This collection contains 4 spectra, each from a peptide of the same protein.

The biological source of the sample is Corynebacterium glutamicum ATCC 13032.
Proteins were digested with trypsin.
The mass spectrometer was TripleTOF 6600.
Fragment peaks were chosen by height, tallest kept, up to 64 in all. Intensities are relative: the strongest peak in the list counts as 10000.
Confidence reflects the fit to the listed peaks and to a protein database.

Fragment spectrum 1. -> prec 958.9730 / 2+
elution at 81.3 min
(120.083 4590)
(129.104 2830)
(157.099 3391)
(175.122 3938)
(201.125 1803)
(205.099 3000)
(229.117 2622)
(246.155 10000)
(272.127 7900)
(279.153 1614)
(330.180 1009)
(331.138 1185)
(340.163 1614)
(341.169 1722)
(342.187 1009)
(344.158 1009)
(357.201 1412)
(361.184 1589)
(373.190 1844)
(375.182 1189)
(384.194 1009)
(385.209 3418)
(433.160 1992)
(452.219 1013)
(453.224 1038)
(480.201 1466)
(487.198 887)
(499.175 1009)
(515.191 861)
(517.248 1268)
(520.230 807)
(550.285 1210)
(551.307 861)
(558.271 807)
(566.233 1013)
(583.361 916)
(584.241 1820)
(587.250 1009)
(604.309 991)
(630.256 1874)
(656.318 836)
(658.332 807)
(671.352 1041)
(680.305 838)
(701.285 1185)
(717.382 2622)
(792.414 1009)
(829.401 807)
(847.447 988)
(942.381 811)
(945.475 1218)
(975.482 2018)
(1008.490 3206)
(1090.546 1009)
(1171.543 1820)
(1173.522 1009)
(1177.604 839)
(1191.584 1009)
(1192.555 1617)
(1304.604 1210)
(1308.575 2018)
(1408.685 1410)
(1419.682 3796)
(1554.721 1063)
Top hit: GVDLIDLTDEELSGVDAR [99%]
Peak labels:
129.104: a(2)
157.099: b(2)
175.122: y(1)
246.155: y(2)
272.127: b(3)
344.158: y(3)-NH3
361.184: y(3)
385.209: b(4)
604.309: y(6)
717.382: y(7)
829.401: y(8)-NH3
975.482: y(9)
1173.522: y(11)-H2O
1419.682: y(13)

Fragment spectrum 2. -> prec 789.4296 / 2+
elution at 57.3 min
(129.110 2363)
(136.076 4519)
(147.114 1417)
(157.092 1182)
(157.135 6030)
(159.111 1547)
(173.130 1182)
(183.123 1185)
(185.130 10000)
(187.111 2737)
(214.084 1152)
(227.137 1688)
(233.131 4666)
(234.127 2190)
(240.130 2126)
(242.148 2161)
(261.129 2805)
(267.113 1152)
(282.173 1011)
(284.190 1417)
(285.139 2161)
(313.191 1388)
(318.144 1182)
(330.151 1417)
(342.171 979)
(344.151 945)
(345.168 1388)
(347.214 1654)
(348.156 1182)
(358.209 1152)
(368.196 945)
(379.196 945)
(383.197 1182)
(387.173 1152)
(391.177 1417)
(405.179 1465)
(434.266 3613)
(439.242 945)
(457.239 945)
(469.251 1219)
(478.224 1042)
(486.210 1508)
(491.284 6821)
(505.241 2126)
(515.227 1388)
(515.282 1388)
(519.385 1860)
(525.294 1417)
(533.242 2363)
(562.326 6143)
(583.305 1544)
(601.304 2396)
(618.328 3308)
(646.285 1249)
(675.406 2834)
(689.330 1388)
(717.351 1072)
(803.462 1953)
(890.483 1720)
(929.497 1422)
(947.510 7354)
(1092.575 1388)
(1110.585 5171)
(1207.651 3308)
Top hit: LAVSPYGSGALAGSSLK [99%]
Peak labels:
136.076: imm. Y
147.114: y(1)
157.135: a(2)
185.130: b(2)
187.111: int VS
313.191: int GALA
318.144: int PYG
348.156: int SPY
405.179: int SPYG
434.266: y(4)
491.284: y(5)
533.242: int PYGSGA
562.326: y(6)
675.406: y(7)
803.462: y(9)
890.483: y(10)
929.497: y(11)-H2O
947.510: y(11)
1092.575: y(12)-H2O
1110.585: y(12)
1207.651: y(13)

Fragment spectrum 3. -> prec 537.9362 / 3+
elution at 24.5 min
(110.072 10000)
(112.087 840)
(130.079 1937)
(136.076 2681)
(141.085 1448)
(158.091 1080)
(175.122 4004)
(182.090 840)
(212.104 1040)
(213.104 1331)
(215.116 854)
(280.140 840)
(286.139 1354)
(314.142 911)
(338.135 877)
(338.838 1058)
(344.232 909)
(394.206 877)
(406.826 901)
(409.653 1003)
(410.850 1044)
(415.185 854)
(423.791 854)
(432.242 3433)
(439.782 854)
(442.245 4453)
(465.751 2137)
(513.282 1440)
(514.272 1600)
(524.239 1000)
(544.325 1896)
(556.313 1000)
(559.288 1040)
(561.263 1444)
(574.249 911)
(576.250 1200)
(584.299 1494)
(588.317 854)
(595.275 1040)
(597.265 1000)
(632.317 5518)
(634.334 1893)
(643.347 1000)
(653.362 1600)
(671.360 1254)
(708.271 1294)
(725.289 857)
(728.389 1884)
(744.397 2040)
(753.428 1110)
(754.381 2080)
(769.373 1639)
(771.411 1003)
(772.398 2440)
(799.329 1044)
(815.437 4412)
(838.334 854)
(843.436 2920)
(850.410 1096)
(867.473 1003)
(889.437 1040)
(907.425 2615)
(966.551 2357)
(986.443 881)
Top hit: ARVDAASTAHAEWAR [99%]
Peak labels:
110.072: imm. H
112.087: imm. R-NH3
158.091: y(1)-NH3
175.122: y(1)
280.140: int AHA
432.242: y(3)
442.245: b(4)
513.282: b(5)
632.317: y(5)
671.360: b(7)
754.381: b(8)-H2O
769.373: y(6)
772.398: b(8)
843.436: b(9)

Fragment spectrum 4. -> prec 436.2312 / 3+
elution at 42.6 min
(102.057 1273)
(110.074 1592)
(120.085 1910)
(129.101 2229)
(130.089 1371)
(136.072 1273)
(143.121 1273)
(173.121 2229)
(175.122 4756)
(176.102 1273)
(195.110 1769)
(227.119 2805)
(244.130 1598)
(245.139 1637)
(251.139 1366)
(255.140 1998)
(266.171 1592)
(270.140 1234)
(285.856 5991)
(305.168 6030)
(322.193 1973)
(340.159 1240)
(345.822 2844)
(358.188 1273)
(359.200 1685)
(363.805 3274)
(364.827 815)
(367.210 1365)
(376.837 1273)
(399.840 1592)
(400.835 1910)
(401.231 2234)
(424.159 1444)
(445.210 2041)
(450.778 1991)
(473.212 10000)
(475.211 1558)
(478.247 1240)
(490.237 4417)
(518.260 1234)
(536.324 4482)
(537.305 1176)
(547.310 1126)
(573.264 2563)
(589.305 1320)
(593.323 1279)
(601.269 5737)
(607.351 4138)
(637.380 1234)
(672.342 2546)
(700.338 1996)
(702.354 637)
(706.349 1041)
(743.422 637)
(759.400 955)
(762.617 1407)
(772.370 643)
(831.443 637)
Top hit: SRNDQVATLFR [99%]
Peak labels:
175.122: y(1)
227.119: b(2)-NH3
305.168: y(2)-NH3
322.193: y(2)
358.188: b(3)
473.212: b(4)
536.324: y(4)
601.269: b(5)
607.351: y(5)
672.342: a(6)
700.338: b(6)

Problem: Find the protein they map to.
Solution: Argininosuccinate lyase (argH, O88101).

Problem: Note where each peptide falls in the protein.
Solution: SRNDQVATLFR (116-126), LAVSPYGSGALAGSSLK (198-214), GVDLIDLTDEELSGVDAR (407-424), ARVDAASTAHAEWAR (458-472).

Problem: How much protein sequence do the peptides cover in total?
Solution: 61 out of 477 residues (13%).